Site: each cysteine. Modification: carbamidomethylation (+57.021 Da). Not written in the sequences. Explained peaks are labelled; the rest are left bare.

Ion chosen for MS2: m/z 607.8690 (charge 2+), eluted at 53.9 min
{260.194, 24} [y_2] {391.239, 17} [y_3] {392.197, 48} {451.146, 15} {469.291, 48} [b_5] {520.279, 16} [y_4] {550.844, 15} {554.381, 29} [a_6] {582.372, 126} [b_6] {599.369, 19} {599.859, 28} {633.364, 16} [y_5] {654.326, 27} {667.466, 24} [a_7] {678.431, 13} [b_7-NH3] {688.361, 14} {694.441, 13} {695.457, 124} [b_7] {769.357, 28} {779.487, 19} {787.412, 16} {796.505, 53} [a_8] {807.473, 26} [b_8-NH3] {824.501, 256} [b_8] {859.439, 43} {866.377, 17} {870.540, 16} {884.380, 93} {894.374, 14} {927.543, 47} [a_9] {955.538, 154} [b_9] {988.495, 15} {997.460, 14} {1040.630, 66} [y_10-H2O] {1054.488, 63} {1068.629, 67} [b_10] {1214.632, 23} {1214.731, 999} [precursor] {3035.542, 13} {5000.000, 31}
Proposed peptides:
* RAAGLILEMIK, confident
PTMs: none | Elemental formula: C54H99N15O14S | Share of listed intensity explained: 78% | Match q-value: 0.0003 | Measured neutral mass: 1213.723 Da

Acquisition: Species of origin: Adineta vaga. Experimental condition: material: whole animal soluble protein extract. Digestion enzyme: trypsin. Instrument = timsTOF Pro.